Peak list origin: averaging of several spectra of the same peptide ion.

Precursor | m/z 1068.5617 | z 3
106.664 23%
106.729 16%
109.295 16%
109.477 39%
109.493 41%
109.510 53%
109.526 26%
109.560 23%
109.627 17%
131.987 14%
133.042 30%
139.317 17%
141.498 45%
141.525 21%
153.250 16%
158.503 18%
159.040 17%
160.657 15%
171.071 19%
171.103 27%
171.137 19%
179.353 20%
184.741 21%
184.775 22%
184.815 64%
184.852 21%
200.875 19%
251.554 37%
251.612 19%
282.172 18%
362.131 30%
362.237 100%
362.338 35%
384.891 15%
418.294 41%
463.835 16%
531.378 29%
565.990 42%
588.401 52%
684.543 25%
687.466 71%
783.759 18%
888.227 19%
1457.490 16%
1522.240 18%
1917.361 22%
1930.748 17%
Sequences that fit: {"(+304.21)-ILGVPTSEC(+57.02)VVIEDALAGVQAAQAANM(+15.99)R": "tentative"}
Ion assignments:
- imm. C(cam), 133.042
- b1, 418.294
- b2, 531.378
- b3, 588.401
- b4, 687.466

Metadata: Material from Arabidopsis thaliana was analysed. Fragmentation technique: HCD.